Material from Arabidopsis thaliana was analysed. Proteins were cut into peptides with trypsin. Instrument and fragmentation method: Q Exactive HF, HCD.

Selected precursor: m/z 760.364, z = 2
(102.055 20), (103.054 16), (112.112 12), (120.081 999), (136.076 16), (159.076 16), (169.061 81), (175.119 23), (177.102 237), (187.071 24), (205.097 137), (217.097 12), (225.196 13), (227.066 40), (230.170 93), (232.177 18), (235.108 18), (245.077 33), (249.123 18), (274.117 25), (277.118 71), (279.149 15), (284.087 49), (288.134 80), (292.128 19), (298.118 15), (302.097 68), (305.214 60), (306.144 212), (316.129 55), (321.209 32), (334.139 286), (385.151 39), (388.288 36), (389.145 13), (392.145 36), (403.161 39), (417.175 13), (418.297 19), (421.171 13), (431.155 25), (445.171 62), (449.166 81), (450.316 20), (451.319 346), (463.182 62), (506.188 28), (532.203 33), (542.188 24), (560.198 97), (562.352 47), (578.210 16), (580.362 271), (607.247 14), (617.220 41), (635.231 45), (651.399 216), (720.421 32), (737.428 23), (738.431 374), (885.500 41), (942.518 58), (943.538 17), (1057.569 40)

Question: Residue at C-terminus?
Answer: The residue is lysine (K).

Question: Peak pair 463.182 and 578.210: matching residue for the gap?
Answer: Observed difference: 115.028. Matching residue: aspartate (D). Residue mass: 115.027.

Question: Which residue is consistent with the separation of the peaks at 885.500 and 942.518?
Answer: A difference of 57.018 is observed; it matches glycine (G), residue mass 57.021.

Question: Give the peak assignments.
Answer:
- y1, 451.319
- y2, 580.362
- y3, 651.399
- y4, 738.431
- y5, 885.500
- y6, 942.518
- b2, 187.071
- b3, 334.139
- b4, 463.182
- b5, 578.210
- b6, 635.231
- y2-H2O, 562.352
- y4-H2O, 720.421
- b2-H2O, 169.061
- b3-H2O, 316.129
- b4-H2O, 445.171
- b5-H2O, 560.198
- b6-H2O, 617.220
- a1, 102.055
- a2, 159.076
- a3, 306.144
- internal GF-CO, 177.102
- internal GF, 205.097
- internal FS-H2O, 217.097
- internal ED-H2O, 227.066
- internal FS, 235.108
- internal ED, 245.077
- internal FE-CO, 249.123
- internal GFS-H2O, 274.117
- internal FE, 277.118
- internal EDG-H2O, 284.087
- internal GFS, 292.128
- internal EDG, 302.097
- internal FED, 392.145
- internal GFED, 449.166
- imm(F), 120.081
- cleaved tag, 305.214

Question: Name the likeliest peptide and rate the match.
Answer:
- (ac)-SGFEDGFSAEK(tmtpro): very high, 99%

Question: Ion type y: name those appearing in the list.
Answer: y1, y2, y3, y4, y5 and y6.

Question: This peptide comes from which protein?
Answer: Inosine-5'-monophosphate dehydrogenase 2 (At1g16350, Q9SA34), residues 2 to 12.

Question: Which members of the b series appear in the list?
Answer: b2, b3, b4, b5 and b6.